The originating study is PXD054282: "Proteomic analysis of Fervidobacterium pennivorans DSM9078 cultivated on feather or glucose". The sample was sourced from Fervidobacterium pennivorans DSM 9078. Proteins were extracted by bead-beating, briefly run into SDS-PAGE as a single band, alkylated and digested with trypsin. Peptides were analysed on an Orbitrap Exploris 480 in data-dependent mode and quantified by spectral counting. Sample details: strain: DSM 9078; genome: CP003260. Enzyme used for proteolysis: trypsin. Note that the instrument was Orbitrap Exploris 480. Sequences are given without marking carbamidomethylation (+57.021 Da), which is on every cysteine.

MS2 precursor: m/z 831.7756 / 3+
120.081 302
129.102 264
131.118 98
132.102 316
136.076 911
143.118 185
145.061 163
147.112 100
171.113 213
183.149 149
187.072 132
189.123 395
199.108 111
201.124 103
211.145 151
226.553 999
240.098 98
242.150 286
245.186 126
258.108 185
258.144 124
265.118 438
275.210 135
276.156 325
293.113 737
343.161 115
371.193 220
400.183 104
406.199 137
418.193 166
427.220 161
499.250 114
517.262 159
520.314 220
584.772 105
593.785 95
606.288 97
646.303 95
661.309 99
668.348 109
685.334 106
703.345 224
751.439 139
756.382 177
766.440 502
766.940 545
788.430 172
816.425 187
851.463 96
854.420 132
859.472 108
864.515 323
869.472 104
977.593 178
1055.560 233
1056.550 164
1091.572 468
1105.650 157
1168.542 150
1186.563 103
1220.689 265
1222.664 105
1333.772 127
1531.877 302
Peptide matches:
  YELQEIGEPTLDQILTDFLKK (prob. 99%)
Modified residues: none
Formula: C114H181N25O37
Mass error: -0.0 ppm
Backbone bonds with an ion: 12 of 20
Species: Fervidobacterium pennivorans
Precursor neutral mass: 2492.305 Da
Residues whose order the peaks leave open: Y1-E2, Q4-I6, G7-E8, P9-T10, T16-L19
Annotated peaks:
136.08 → imm(Y)
293.11 → b2+
766.94 → y13++ isotope
766.44 → y13++
265.12 → a2+
864.52 → y7+
120.08 → imm(F)
1531.88 → y13+
1220.69 → y10+
129.10 → y1-H2O+
371.19 → int ELQ
977.59 → y8+
427.22 → int PTLD
1105.65 → y9+
751.44 → y6+
406.20 → b3+
275.21 → y2+
1333.77 → y11+
859.47 → y15++
147.11 → y1+